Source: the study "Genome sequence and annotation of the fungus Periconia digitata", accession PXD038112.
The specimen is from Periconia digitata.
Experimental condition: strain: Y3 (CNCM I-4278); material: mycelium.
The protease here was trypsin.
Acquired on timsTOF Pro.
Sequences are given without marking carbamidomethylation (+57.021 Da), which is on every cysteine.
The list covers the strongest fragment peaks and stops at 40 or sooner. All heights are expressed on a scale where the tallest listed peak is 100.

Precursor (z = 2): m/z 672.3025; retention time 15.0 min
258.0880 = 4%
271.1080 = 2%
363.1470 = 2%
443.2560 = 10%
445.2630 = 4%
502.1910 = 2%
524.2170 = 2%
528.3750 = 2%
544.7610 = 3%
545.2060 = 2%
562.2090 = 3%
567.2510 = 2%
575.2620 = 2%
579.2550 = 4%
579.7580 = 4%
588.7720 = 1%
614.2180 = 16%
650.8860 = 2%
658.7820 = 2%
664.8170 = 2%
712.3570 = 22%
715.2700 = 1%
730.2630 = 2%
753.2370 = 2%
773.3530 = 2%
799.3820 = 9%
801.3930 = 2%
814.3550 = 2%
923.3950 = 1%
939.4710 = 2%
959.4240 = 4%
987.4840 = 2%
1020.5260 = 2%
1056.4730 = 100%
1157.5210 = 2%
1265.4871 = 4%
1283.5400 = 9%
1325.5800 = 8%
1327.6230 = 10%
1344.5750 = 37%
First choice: WTPCSPGDPQAK (0.99)
Modified residues: only the fixed ones
Calculated mass: 1342.5976 Da
Precursor mass error: -5.3 ppm
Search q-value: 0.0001
Precursor neutral mass: 1342.590 Da
Order not fixed by the main ion series: P6-D8, P9-K12
What each peak is:
258.0880 = 4% "int. PC"
271.1080 = 2% "unknown"
363.1470 = 2% "unknown"
443.2560 = 10% "y4"
445.2630 = 4% "unknown"
502.1910 = 2% "unknown"
524.2170 = 2% "unknown"
528.3750 = 2% "unknown"
544.7610 = 3% "unknown"
545.2060 = 2% "b4"
562.2090 = 3% "unknown"
567.2510 = 2% "unknown"
575.2620 = 2% "unknown"
579.2550 = 4% "y11++"
579.7580 = 4% "y11++ 13C"
588.7720 = 1% "unknown"
614.2180 = 16% "int. PCSPGD"
650.8860 = 2% "unknown"
658.7820 = 2% "unknown"
664.8170 = 2% "unknown"
712.3570 = 22% "y7"
715.2700 = 1% "unknown"
730.2630 = 2% "unknown"
753.2370 = 2% "unknown"
773.3530 = 2% "unknown"
799.3820 = 9% "y8"
801.3930 = 2% "unknown"
814.3550 = 2% "unknown"
923.3950 = 1% "unknown"
939.4710 = 2% "unknown"
959.4240 = 4% "y9"
987.4840 = 2% "unknown"
1020.5260 = 2% "unknown"
1056.4730 = 100% "y10"
1157.5210 = 2% "y11"
1265.4871 = 4% "unknown"
1283.5400 = 9% "unknown"
1325.5800 = 8% "unknown"
1327.6230 = 10% "unknown"
1344.5750 = 37% "unknown"